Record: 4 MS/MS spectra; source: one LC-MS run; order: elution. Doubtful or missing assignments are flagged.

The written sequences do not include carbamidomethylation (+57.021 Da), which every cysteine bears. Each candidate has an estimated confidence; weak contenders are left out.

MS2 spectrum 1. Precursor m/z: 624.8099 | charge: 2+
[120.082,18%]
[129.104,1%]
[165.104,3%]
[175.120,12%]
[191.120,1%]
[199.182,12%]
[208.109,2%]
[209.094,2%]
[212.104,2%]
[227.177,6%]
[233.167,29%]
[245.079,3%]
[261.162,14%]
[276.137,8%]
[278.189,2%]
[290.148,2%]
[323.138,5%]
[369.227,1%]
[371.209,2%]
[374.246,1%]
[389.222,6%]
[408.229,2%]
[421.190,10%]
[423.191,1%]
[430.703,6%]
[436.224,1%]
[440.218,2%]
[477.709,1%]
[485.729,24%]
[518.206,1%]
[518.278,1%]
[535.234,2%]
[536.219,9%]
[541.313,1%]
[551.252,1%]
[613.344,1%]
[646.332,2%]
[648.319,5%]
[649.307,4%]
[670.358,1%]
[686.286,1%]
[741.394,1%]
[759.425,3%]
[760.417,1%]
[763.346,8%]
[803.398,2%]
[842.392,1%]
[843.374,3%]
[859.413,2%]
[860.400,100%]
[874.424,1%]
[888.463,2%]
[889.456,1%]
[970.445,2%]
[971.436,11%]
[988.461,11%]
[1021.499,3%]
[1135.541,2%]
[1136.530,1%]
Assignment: LFQPN(deam)LNMDR
Reliability: 65%
Lower-ranked matches: LFQPNLN(deam)MDR 30%
Protein's organism: Homo sapiens
Fragment annotation (top candidate): imm(F) at 120.082; y1+ at 175.120; a2+ at 233.167; b2+ at 261.162; int FQ at 276.137; y2+ at 290.148; b3-H2O+ at 371.209; b3+ at 389.222; y3+ at 421.190; y7++ at 430.703; int PN(deam)LN at 440.218; y8-H2O++ at 485.729; y4-NH3+ at 518.206; y4+ at 535.234; y5+ at 648.319; int PN(deam)LNMD at 686.286; y6+ at 763.346; y7-H2O+ at 842.392; y7-NH3+ at 843.374; y7+ at 860.400; y8-H2O+ at 970.445; y8-NH3+ at 971.436; y8+ at 988.461

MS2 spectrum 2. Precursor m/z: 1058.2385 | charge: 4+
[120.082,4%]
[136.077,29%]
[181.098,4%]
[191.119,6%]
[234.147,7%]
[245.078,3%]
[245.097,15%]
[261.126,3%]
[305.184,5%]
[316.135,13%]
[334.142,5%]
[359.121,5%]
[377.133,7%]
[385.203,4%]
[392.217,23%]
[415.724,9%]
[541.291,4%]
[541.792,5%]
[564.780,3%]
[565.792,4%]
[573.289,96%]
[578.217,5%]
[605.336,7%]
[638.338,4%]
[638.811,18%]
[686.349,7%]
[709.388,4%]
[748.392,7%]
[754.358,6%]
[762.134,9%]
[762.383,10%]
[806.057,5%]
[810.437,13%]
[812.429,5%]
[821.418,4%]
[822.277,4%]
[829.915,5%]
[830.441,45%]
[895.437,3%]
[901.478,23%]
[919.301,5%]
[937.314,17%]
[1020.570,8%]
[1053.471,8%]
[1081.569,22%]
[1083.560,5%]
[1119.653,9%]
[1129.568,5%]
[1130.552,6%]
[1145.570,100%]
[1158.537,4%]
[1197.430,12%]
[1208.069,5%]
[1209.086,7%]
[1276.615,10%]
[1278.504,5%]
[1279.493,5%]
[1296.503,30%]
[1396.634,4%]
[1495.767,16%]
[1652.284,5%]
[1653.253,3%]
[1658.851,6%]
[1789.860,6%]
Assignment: AFDEDEDDPYVPMRPGVATPLVSSSDYMPM(ox)APQNVSASK
Reliability: 90%
Modifications: oxidation on M30
Protein's organism: Homo sapiens
Fragment annotation: imm(F) at 120.082; imm(Y) at 136.077; a2+ at 191.119; y2+ at 234.147; int DE at 245.078; int PM(ox) at 245.097; int PY at 261.126; y3+ at 305.184; b3-H2O+ at 316.135; b3+ at 334.142; int SSSD at 377.133; int PMR at 385.203; y4+ at 392.217; y8++ at 415.724; y11-CH4SO++ at 541.291; y11-CH4SO++ M+1 at 541.792; y11-NH3++ at 564.780; y11++ at 573.289; b5+ at 578.217; y6+ at 605.336; y12++ at 638.811; y8-H2O+ at 812.429; b7+ at 822.277; y8+ at 830.441; y9+ at 901.478; b8-H2O+ at 919.301; b8+ at 937.314; b19++ at 1053.471; y11-CH4SO+ at 1081.569; y11+ at 1145.570; b21++ at 1158.537; b10+ at 1197.430; b22++ at 1208.069; y12+ at 1276.615; b11-H2O+ at 1278.504; b11+ at 1296.503

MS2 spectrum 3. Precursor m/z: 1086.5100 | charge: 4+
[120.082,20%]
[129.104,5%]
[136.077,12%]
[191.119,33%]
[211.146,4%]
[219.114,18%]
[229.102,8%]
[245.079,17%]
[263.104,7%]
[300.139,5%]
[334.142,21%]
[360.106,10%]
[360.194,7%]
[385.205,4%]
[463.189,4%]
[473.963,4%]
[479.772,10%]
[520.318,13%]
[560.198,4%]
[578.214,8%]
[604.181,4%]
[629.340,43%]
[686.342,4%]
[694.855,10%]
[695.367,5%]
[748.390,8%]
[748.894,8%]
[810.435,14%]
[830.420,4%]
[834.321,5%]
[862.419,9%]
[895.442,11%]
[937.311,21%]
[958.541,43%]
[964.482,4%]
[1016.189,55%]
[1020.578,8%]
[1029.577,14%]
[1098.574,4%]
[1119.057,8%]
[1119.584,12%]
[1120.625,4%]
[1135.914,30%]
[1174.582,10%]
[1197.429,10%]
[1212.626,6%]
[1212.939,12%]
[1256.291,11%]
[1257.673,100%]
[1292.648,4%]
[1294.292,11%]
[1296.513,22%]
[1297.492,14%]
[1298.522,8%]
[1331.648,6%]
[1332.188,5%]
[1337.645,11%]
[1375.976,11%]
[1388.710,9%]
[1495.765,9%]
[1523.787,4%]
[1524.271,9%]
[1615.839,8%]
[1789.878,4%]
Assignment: AFDEDEDDPYVPMRPGVATPLVSSSDYMPMAPQNVSASKK picked at isotope +1
Reliability: 90%
Modifications: none
Protein's organism: Homo sapiens
Fragment annotation: imm(F) at 120.082; y1-H2O+ at 129.104; imm(Y) at 136.077; a2+ at 191.119; int PL at 211.146; b2+ at 219.114; int PM at 229.102; int DE at 245.079; int FD at 263.104; int PMA at 300.139; b3+ at 334.142; int DED at 360.106; int PYV at 360.194; int PMR at 385.205; b4+ at 463.189; y9++ at 479.772; y5+ at 520.318; b5-H2O+ at 560.198; b5+ at 578.214; y12++ at 629.340; y13-NH3++ at 686.342; y13++ at 694.855; b8+ at 937.311; y9+ at 958.541; y29+++ at 1016.189; y10+ at 1029.577; y21++ at 1119.057; y32+++ at 1135.914; b10+ at 1197.429; y12+ at 1257.673; b11+ at 1296.513; y13+ at 1388.710; y29++ at 1523.787

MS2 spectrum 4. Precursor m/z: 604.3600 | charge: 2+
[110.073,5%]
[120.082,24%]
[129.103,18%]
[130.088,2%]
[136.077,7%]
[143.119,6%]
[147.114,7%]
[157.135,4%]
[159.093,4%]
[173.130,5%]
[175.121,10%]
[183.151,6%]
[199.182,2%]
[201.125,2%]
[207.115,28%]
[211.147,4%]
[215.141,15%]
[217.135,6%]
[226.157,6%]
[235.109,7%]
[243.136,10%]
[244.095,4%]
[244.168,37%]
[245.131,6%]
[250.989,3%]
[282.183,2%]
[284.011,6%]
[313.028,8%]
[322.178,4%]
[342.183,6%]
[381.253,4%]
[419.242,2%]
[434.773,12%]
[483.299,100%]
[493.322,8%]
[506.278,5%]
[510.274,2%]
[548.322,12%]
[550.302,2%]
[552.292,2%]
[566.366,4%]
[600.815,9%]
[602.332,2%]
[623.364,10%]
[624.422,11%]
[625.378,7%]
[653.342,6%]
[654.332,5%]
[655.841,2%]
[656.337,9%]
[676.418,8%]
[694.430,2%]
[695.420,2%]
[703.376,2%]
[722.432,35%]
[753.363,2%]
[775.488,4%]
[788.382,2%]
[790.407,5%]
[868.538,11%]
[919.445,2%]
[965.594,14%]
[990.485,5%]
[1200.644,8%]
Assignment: LEPPFPALVPK
Reliability: 90%
Modifications: none
Protein's organism: Homo sapiens
Fragment annotation: imm(F) at 120.082; y1-H2O+ at 129.103; y1-NH3+ at 130.088; y1+ at 147.114; a2+ at 215.141; int PF-CO at 217.135; y2-H2O+ at 226.157; b2+ at 243.136; y2+ at 244.168; int PF at 245.131; int PAL at 282.183; b3-H2O+ at 322.178; int PPF at 342.183; int PALV at 381.253; y8++ at 434.773; y9++ at 483.299; int PPFPA at 510.274; int PPFPAL at 623.364; int PFPALV at 625.378; y8+ at 868.538; y9+ at 965.594

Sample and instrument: Sample organism: Homo sapiens. The protein sample was treated with trypsin for digestion. Acquired with HCD fragmentation.